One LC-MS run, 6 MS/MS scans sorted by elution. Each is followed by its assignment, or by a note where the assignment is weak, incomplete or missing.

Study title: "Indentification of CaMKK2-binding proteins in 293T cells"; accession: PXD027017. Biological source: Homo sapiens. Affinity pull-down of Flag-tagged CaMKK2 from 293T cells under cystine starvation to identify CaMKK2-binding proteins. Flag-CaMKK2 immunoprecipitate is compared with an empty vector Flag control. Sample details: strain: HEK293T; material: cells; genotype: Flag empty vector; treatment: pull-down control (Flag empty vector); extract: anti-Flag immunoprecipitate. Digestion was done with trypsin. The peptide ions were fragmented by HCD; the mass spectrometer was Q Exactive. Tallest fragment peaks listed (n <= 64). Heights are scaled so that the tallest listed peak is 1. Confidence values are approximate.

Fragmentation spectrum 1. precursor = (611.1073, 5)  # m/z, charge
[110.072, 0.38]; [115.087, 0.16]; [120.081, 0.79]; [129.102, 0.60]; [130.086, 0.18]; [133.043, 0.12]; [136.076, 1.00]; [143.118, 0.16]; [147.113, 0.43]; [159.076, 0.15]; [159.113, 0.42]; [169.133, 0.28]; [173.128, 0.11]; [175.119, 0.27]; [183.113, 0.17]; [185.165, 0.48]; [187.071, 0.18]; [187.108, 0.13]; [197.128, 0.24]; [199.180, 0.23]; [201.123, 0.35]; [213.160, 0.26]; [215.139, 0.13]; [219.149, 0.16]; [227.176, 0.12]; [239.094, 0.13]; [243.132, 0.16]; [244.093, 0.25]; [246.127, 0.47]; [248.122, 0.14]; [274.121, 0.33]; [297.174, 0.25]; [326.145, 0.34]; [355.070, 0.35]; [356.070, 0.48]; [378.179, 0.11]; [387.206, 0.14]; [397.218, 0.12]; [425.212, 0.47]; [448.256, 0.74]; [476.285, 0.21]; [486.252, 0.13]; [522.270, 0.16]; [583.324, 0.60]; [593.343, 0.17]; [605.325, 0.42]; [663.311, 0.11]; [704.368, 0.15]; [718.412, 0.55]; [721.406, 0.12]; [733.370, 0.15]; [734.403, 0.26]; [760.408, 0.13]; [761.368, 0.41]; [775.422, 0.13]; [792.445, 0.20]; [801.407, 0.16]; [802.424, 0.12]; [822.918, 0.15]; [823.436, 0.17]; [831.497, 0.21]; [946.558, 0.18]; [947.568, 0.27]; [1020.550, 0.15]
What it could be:
- STHVPVGEDQVQHM(+15.99)ELVQDLAQGFNKK selected as M+1 (very likely)
Peak annotations:
[110.072, 0.38] = imm(H); [115.087, 0.16] = ?; [120.081, 0.79] = imm(F); [129.102, 0.60] = y1-18; [130.086, 0.18] = y1-17; [133.043, 0.12] = ?; [136.076, 1.00] = ?; [143.118, 0.16] = ?; [147.113, 0.43] = y1; [159.076, 0.15] = ?; [159.113, 0.42] = ?; [169.133, 0.28] = ?; [173.128, 0.11] = ?; [175.119, 0.27] = ?; [183.113, 0.17] = ?; [185.165, 0.48] = ?; [187.071, 0.18] = ?; [187.108, 0.13] = ?; [197.128, 0.24] = ?; [199.180, 0.23] = ?; [201.123, 0.35] = ?; [213.160, 0.26] = ?; [215.139, 0.13] = ?; [219.149, 0.16] = ?; [227.176, 0.12] = ?; [239.094, 0.13] = ?; [243.132, 0.16] = ?; [244.093, 0.25] = ?; [246.127, 0.47] = ?; [248.122, 0.14] = ?; [274.121, 0.33] = ?; [297.174, 0.25] = y5^2+; [326.145, 0.34] = b3; [355.070, 0.35] = ?; [356.070, 0.48] = ?; [378.179, 0.11] = ?; [387.206, 0.14] = ?; [397.218, 0.12] = a4; [425.212, 0.47] = b4; [448.256, 0.74] = ?; [476.285, 0.21] = ?; [486.252, 0.13] = ?; [522.270, 0.16] = b5; [583.324, 0.60] = ?; [593.343, 0.17] = y5; [605.325, 0.42] = ?; [663.311, 0.11] = ?; [704.368, 0.15] = y6-17; [718.412, 0.55] = ?; [721.406, 0.12] = y6; [733.370, 0.15] = ?; [734.403, 0.26] = ?; [760.408, 0.13] = ?; [761.368, 0.41] = ?; [775.422, 0.13] = y7-17; [792.445, 0.20] = y7; [801.407, 0.16] = ?; [802.424, 0.12] = ?; [822.918, 0.15] = ?; [823.436, 0.17] = ?; [831.497, 0.21] = ?; [946.558, 0.18] = ?; [947.568, 0.27] = ?; [1020.550, 0.15] = y9

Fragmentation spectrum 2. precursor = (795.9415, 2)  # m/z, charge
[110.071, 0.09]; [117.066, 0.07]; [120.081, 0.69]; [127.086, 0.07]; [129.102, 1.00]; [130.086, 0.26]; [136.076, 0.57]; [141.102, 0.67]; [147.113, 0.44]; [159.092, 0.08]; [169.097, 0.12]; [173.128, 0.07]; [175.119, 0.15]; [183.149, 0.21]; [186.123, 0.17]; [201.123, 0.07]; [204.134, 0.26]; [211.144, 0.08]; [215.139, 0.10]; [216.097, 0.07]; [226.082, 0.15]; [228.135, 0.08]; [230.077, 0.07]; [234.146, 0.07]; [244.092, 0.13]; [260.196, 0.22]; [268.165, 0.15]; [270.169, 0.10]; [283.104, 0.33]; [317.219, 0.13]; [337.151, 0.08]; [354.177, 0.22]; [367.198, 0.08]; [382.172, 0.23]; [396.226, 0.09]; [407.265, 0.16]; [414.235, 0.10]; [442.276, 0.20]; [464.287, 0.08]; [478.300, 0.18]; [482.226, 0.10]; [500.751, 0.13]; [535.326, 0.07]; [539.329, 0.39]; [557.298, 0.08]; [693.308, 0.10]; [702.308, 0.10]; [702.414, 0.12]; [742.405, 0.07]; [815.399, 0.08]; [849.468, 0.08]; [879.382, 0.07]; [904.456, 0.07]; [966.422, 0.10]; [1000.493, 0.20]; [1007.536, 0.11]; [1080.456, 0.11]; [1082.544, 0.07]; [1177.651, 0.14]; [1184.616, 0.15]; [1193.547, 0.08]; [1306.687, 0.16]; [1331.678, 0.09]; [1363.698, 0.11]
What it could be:
- K(+57.02)VESLQEEIAFLK (toss-up)
- (+57.02)-KVESLQEEIAFLK (long shot)
Peak annotations for the leading candidate:
[110.071, 0.09] = ?; [117.066, 0.07] = ?; [120.081, 0.69] = imm(F); [127.086, 0.07] = ?; [129.102, 1.00] = y1-18; [130.086, 0.26] = y1-17; [136.076, 0.57] = ?; [141.102, 0.67] = ?; [147.113, 0.44] = y1; [159.092, 0.08] = ?; [169.097, 0.12] = ?; [173.128, 0.07] = ?; [175.119, 0.15] = ?; [183.149, 0.21] = ?; [186.123, 0.17] = ?; [201.123, 0.07] = ?; [204.134, 0.26] = ?; [211.144, 0.08] = ?; [215.139, 0.10] = ?; [216.097, 0.07] = ?; [226.082, 0.15] = ?; [228.135, 0.08] = ?; [230.077, 0.07] = ?; [234.146, 0.07] = ?; [244.092, 0.13] = ?; [260.196, 0.22] = y2; [268.165, 0.15] = b2-17; [270.169, 0.10] = ?; [283.104, 0.33] = ?; [317.219, 0.13] = ?; [337.151, 0.08] = ?; [354.177, 0.22] = ?; [367.198, 0.08] = ?; [382.172, 0.23] = ?; [396.226, 0.09] = b3-18; [407.265, 0.16] = y3; [414.235, 0.10] = b3; [442.276, 0.20] = ?; [464.287, 0.08] = ?; [478.300, 0.18] = y4; [482.226, 0.10] = ?; [500.751, 0.13] = b8^2+; [535.326, 0.07] = ?; [539.329, 0.39] = ?; [557.298, 0.08] = b9^2+; [693.308, 0.10] = ?; [702.308, 0.10] = ?; [702.414, 0.12] = y6-18; [742.405, 0.07] = b6; [815.399, 0.08] = ?; [849.468, 0.08] = y7; [879.382, 0.07] = ?; [904.456, 0.07] = ?; [966.422, 0.10] = ?; [1000.493, 0.20] = b8; [1007.536, 0.11] = ?; [1080.456, 0.11] = ?; [1082.544, 0.07] = ?; [1177.651, 0.14] = y10; [1184.616, 0.15] = b10; [1193.547, 0.08] = ?; [1306.687, 0.16] = y11; [1331.678, 0.09] = b11; [1363.698, 0.11] = ?

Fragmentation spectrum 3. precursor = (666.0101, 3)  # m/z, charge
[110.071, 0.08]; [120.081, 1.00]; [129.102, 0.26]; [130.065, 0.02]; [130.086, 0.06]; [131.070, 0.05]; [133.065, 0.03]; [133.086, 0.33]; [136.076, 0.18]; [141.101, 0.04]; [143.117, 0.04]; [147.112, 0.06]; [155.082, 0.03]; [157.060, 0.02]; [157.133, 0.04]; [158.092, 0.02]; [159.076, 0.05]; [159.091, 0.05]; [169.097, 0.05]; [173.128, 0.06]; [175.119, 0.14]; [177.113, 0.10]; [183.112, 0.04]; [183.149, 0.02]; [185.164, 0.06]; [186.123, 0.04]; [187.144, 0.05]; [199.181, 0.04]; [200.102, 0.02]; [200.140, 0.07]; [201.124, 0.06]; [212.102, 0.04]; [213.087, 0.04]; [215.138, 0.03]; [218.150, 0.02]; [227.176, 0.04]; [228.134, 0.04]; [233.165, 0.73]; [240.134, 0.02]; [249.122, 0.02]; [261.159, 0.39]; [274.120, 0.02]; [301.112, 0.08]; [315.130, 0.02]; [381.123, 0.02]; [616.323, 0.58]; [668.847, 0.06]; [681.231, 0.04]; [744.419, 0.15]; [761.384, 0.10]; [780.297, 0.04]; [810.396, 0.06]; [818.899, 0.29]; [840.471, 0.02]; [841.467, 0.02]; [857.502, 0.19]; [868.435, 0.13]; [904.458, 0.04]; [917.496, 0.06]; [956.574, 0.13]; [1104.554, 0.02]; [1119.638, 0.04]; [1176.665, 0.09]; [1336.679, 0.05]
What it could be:
- FLVN(+0.98)GQC(+57.02)GYVLKPAC(+57.02)LR (very likely)
Peak annotations:
[110.071, 0.08] = ?; [120.081, 1.00] = imm(F); [129.102, 0.26] = ?; [130.065, 0.02] = ?; [130.086, 0.06] = ?; [131.070, 0.05] = ?; [133.065, 0.03] = ?; [133.086, 0.33] = ?; [136.076, 0.18] = imm(Y); [141.101, 0.04] = int PA-28; [143.117, 0.04] = ?; [147.112, 0.06] = ?; [155.082, 0.03] = ?; [157.060, 0.02] = ?; [157.133, 0.04] = ?; [158.092, 0.02] = y1-17; [159.076, 0.05] = ?; [159.091, 0.05] = ?; [169.097, 0.05] = int PA; [173.128, 0.06] = ?; [175.119, 0.14] = y1; [177.113, 0.10] = ?; [183.112, 0.04] = ?; [183.149, 0.02] = ?; [185.164, 0.06] = ?; [186.123, 0.04] = ?; [187.144, 0.05] = ?; [199.181, 0.04] = ?; [200.102, 0.02] = ?; [200.140, 0.07] = ?; [201.124, 0.06] = ?; [212.102, 0.04] = ?; [213.087, 0.04] = ?; [215.138, 0.03] = ?; [218.150, 0.02] = ?; [227.176, 0.04] = ?; [228.134, 0.04] = ?; [233.165, 0.73] = a2; [240.134, 0.02] = ?; [249.122, 0.02] = ?; [261.159, 0.39] = b2; [274.120, 0.02] = int C(+57.02)L; [301.112, 0.08] = int N(+0.98)GQ; [315.130, 0.02] = ?; [381.123, 0.02] = int C(+57.02)GY; [616.323, 0.58] = y5; [668.847, 0.06] = y11^2+; [681.231, 0.04] = ?; [744.419, 0.15] = y6; [761.384, 0.10] = y13^2+; [780.297, 0.04] = ?; [810.396, 0.06] = ?; [818.899, 0.29] = y14^2+; [840.471, 0.02] = y7-17; [841.467, 0.02] = y7-17 isotope; [857.502, 0.19] = y7; [868.435, 0.13] = y15^2+; [904.458, 0.04] = ?; [917.496, 0.06] = ?; [956.574, 0.13] = y8; [1104.554, 0.02] = ?; [1119.638, 0.04] = y9; [1176.665, 0.09] = y10; [1336.679, 0.05] = y11

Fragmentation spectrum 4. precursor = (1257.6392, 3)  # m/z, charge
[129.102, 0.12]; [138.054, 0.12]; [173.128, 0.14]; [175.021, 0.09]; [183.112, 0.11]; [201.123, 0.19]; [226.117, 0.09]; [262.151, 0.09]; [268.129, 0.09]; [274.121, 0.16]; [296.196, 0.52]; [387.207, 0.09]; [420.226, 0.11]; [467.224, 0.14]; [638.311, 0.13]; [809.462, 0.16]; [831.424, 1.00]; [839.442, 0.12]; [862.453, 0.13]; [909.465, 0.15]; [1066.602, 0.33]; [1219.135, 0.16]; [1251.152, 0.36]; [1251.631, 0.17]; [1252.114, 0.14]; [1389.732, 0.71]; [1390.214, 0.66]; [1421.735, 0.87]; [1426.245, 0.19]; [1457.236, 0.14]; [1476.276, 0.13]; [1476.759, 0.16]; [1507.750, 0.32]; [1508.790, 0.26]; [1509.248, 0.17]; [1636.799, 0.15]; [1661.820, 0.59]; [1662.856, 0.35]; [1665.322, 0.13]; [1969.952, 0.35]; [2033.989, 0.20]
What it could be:
- VTLEGPSATAPASSPGLAKPQM(+15.99)PPGPC(+57.02)SPGPLAQLQSR selected as M+2 (toss-up)
Peak annotations:
[129.102, 0.12] = ?; [138.054, 0.12] = ?; [173.128, 0.14] = a2; [175.021, 0.09] = ?; [183.112, 0.11] = b2-18; [201.123, 0.19] = b2; [226.117, 0.09] = int PQ; [262.151, 0.09] = y2; [268.129, 0.09] = ?; [274.121, 0.16] = ?; [296.196, 0.52] = b3-18; [387.207, 0.09] = ?; [420.226, 0.11] = ?; [467.224, 0.14] = ?; [638.311, 0.13] = ?; [809.462, 0.16] = ?; [831.424, 1.00] = y16^2+; [839.442, 0.12] = ?; [862.453, 0.13] = ?; [909.465, 0.15] = b10-18; [1066.602, 0.33] = y10; [1219.135, 0.16] = ?; [1251.152, 0.36] = ?; [1251.631, 0.17] = b14-18; [1252.114, 0.14] = ?; [1389.732, 0.71] = ?; [1390.214, 0.66] = ?; [1421.735, 0.87] = ?; [1426.245, 0.19] = ?; [1457.236, 0.14] = y29^2+; [1476.276, 0.13] = ?; [1476.759, 0.16] = ?; [1507.750, 0.32] = y30^2+; [1508.790, 0.26] = ?; [1509.248, 0.17] = ?; [1636.799, 0.15] = ?; [1661.820, 0.59] = ?; [1662.856, 0.35] = ?; [1665.322, 0.13] = ?; [1969.952, 0.35] = ?; [2033.989, 0.20] = y19

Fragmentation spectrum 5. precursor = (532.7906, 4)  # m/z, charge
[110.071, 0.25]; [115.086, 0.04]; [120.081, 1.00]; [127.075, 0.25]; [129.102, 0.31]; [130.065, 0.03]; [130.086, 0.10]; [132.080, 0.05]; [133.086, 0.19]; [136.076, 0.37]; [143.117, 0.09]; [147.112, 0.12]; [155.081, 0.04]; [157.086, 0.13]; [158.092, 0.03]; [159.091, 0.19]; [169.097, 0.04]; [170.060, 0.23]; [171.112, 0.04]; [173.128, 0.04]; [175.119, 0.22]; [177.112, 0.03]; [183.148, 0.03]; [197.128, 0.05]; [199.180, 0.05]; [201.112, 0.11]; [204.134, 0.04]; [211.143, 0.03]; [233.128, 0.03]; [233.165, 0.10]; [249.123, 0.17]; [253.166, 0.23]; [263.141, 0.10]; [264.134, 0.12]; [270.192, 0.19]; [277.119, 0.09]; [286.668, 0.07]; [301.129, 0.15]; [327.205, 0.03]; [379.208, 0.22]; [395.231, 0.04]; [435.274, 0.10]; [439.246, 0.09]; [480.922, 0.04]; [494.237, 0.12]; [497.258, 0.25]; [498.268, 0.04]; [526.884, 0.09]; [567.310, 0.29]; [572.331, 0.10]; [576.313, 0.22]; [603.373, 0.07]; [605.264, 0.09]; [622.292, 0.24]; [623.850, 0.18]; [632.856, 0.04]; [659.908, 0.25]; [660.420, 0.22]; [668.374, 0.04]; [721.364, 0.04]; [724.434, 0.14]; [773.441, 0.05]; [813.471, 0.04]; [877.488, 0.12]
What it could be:
- YHLLAHTTLTLAAVQDGFR selected as M+1 (near certain)
Peak annotations:
[110.071, 0.25] = imm(H); [115.086, 0.04] = ?; [120.081, 1.00] = imm(F); [127.075, 0.25] = ?; [129.102, 0.31] = ?; [130.065, 0.03] = ?; [130.086, 0.10] = ?; [132.080, 0.05] = ?; [133.086, 0.19] = ?; [136.076, 0.37] = imm(Y); [143.117, 0.09] = int AV-28; [147.112, 0.12] = ?; [155.081, 0.04] = ?; [157.086, 0.13] = ?; [158.092, 0.03] = y1-17; [159.091, 0.19] = ?; [169.097, 0.04] = ?; [170.060, 0.23] = ?; [171.112, 0.04] = int AV; [173.128, 0.04] = ?; [175.119, 0.22] = y1; [177.112, 0.03] = ?; [183.148, 0.03] = ?; [197.128, 0.05] = ?; [199.180, 0.05] = ?; [201.112, 0.11] = ?; [204.134, 0.04] = ?; [211.143, 0.03] = ?; [233.128, 0.03] = ?; [233.165, 0.10] = ?; [249.123, 0.17] = ?; [253.166, 0.23] = ?; [263.141, 0.10] = ?; [264.134, 0.12] = ?; [270.192, 0.19] = ?; [277.119, 0.09] = ?; [286.668, 0.07] = ?; [301.129, 0.15] = b2; [327.205, 0.03] = ?; [379.208, 0.22] = y3; [395.231, 0.04] = ?; [435.274, 0.10] = int HLLA; [439.246, 0.09] = ?; [480.922, 0.04] = ?; [494.237, 0.12] = y4; [497.258, 0.25] = ?; [498.268, 0.04] = ?; [526.884, 0.09] = ?; [567.310, 0.29] = b10-18^2+; [572.331, 0.10] = ?; [576.313, 0.22] = b10^2+; [603.373, 0.07] = ?; [605.264, 0.09] = y5-17; [622.292, 0.24] = y5; [623.850, 0.18] = b11-18^2+; [632.856, 0.04] = b11^2+; [659.908, 0.25] = ?; [660.420, 0.22] = ?; [668.374, 0.04] = b12^2+; [721.364, 0.04] = y6; [724.434, 0.14] = ?; [773.441, 0.05] = ?; [813.471, 0.04] = ?; [877.488, 0.12] = ?

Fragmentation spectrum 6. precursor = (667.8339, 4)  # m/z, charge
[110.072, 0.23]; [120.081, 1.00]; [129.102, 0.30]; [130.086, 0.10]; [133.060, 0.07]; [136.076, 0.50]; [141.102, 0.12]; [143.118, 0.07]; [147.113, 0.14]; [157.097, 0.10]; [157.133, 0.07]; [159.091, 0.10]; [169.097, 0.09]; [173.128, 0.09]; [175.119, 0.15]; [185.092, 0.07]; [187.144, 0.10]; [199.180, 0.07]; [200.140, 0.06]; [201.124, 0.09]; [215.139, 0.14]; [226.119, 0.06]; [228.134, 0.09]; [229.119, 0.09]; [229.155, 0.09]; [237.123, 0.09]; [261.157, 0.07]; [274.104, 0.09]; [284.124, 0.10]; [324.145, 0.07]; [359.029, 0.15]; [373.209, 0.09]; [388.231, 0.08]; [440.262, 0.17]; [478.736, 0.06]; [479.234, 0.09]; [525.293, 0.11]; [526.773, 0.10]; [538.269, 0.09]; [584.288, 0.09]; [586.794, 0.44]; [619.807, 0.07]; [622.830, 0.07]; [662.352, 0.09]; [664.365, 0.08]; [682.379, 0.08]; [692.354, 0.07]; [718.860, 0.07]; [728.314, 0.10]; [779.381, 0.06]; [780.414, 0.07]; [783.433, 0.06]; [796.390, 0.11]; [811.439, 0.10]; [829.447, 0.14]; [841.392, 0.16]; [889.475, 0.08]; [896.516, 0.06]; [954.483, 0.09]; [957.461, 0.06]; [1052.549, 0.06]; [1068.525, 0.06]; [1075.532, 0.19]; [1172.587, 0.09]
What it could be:
- HWQFELLNYTPADYGGLHHAAAR selected as M+1 (very likely)
Peak annotations:
[110.072, 0.23] = imm(H); [120.081, 1.00] = imm(F); [129.102, 0.30] = ?; [130.086, 0.10] = ?; [133.060, 0.07] = ?; [136.076, 0.50] = imm(Y); [141.102, 0.12] = int PA-28; [143.118, 0.07] = ?; [147.113, 0.14] = ?; [157.097, 0.10] = ?; [157.133, 0.07] = ?; [159.091, 0.10] = imm(W); [169.097, 0.09] = int PA; [173.128, 0.09] = ?; [175.119, 0.15] = y1; [185.092, 0.07] = ?; [187.144, 0.10] = ?; [199.180, 0.07] = ?; [200.140, 0.06] = int LN-28; [201.124, 0.09] = ?; [215.139, 0.14] = ?; [226.119, 0.06] = ?; [228.134, 0.09] = int LN; [229.119, 0.09] = ?; [229.155, 0.09] = ?; [237.123, 0.09] = ?; [261.157, 0.07] = ?; [274.104, 0.09] = ?; [284.124, 0.10] = int PAD; [324.145, 0.07] = b2; [359.029, 0.15] = ?; [373.209, 0.09] = ?; [388.231, 0.08] = y4; [440.262, 0.17] = ?; [478.736, 0.06] = ?; [479.234, 0.09] = ?; [525.293, 0.11] = y5; [526.773, 0.10] = y10^2+; [538.269, 0.09] = ?; [584.288, 0.09] = y11^2+; [586.794, 0.44] = y21^4+; [619.807, 0.07] = y12^2+; [622.830, 0.07] = ?; [662.352, 0.09] = y6; [664.365, 0.08] = ?; [682.379, 0.08] = ?; [692.354, 0.07] = ?; [718.860, 0.07] = y14^2+; [728.314, 0.10] = b5; [779.381, 0.06] = ?; [780.414, 0.07] = ?; [783.433, 0.06] = ?; [796.390, 0.11] = ?; [811.439, 0.10] = ?; [829.447, 0.14] = ?; [841.392, 0.16] = b6; [889.475, 0.08] = y9; [896.516, 0.06] = ?; [954.483, 0.09] = b7; [957.461, 0.06] = ?; [1052.549, 0.06] = y10; [1068.525, 0.06] = b8; [1075.532, 0.19] = ?; [1172.587, 0.09] = y21^2+